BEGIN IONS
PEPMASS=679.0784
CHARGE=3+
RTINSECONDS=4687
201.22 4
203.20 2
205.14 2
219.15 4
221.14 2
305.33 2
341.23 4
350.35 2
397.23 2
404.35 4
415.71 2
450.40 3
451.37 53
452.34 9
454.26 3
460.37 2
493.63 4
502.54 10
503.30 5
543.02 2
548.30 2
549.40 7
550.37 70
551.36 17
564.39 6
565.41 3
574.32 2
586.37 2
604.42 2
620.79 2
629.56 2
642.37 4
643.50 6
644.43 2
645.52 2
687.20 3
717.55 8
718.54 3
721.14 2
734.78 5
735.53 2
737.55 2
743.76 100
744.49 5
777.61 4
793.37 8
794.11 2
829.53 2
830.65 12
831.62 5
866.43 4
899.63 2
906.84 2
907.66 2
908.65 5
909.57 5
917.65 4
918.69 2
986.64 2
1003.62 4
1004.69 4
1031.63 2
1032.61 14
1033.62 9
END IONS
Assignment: (itraq8)-VVTLLSDPENIVK(itraq8) - 99%
Monoisotopic mass: 2034.2186 Da | Precursor error: -2.6 ppm | Backbone bonds with an ion: 9 of 12 | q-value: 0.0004 | From protein: Phosphoinositide 3-kinase regulatory subunit 4 (Pik3r4, P0C0R5) | Residues: 541-553 | Observed mass: 2034.213 Da | Stretches of unproven order: V2-T3, P8-E9, N10-I11
Marked peaks:
b1: 404.35
y1: 451.37
y1 iso1: 452.34
y6(2+): 502.54
y2: 550.37
y2 iso1: 551.36
b3: 604.42
b4: 717.55
b4 iso1: 718.54
b11(2+): 743.76
y4: 777.61
b5: 830.65
b5 iso1: 831.62
b6: 917.65
b6 iso1: 918.69
y6: 1003.62
b7: 1032.61
b7 iso1: 1033.62

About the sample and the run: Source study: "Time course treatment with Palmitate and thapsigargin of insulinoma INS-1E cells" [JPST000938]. The biological material was derived from Rattus rattus. Sample conditions: material: INS-1E insulinoma cells; strain: INS-1E. Proteolytic enzyme: trypsin. Instrument used: LTQ Orbitrap Velos. Fragmentation used: CID. Low-resolution MS/MS; allow 0.5 m/z on fragment masses.